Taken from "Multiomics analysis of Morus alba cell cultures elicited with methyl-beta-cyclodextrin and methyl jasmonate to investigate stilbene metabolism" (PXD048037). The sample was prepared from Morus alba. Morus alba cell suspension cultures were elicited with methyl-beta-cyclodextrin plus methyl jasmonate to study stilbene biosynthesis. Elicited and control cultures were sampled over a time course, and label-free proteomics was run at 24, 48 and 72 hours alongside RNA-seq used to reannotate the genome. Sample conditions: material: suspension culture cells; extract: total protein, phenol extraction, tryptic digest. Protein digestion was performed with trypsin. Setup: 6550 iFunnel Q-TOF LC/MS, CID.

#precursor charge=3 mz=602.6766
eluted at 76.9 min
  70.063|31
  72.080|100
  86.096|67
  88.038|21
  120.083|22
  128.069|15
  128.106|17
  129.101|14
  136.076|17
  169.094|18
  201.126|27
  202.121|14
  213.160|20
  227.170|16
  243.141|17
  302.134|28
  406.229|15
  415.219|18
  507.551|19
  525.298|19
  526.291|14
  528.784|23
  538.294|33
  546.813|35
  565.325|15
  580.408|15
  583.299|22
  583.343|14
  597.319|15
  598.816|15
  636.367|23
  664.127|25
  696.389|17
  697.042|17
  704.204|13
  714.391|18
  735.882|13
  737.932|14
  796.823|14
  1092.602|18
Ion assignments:
70.06 Imm-P
72.08 Imm-V
86.10 Imm-L/I
88.04 Imm-D
120.08 Imm-F
129.10 y1-H2O
201.13 b2
213.16 VL internal
302.13 VSD internal
415.22 SDVL internal
538.29 y10-NH3++
546.81 y10++
565.33 y5
583.30 b6-H2O
636.37 y6
696.39 b7-H2O
714.39 b7
1092.60 y10
Call: VTVSDVLPSTK[Carbamyl]AALSFK [tentative]
Measured neutral mass: 1805.008 Da